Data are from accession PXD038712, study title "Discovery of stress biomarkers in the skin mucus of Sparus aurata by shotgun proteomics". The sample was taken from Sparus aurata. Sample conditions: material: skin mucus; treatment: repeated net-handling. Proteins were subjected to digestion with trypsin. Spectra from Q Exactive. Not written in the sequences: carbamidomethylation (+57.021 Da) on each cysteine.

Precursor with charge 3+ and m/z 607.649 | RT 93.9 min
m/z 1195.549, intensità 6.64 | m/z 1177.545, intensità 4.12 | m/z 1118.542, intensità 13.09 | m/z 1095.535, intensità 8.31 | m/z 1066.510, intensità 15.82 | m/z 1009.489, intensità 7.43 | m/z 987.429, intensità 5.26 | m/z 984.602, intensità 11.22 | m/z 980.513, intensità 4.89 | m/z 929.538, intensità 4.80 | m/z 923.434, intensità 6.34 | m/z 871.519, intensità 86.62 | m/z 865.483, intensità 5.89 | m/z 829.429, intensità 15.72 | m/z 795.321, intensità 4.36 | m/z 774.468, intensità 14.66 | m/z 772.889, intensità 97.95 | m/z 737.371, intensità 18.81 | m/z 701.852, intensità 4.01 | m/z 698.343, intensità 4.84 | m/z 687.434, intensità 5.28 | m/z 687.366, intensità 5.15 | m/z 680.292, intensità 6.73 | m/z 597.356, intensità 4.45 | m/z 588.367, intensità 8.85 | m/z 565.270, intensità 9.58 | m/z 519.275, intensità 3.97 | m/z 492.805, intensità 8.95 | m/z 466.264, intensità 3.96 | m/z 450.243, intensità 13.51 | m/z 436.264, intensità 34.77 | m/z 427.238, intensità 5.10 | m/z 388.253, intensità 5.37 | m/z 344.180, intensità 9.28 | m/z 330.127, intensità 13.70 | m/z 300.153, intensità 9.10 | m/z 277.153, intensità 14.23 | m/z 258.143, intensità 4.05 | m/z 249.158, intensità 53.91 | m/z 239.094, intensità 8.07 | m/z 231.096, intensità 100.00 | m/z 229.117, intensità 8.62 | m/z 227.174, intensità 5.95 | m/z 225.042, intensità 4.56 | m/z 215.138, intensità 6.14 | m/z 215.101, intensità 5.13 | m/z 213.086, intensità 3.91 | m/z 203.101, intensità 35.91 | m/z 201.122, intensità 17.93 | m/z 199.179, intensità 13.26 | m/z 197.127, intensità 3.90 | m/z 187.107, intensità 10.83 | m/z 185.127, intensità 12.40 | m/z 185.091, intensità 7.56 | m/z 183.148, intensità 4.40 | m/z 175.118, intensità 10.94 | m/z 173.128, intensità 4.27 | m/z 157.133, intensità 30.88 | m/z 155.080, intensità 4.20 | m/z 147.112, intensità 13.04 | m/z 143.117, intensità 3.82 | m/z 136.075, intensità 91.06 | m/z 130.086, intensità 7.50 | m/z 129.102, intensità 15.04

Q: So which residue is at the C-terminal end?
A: Arginine (R)

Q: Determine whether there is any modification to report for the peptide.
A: Negative.

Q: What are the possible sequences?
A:
#1 YLAAQRPLLDDDQFR [almost certain]

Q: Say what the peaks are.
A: 136.075: imm. Y, 175.118: y1, 249.158: a2, 277.153: b2, 427.238: AAQR internal, 450.243: y3, 565.270: y4, 680.292: y5, 701.852: y11^2, 737.371: y12^2, 772.889: y13^2, 795.321: y6, 829.429: y14^2, 1118.542: y9
Likely also present: TELPSVSLLQK (2+), giving 147.112: y1, 231.096: b2, 344.180: b3, 388.253: y3, 588.367: y5, 687.434: y6, 774.468: y7, 871.519: y8, 984.602: y9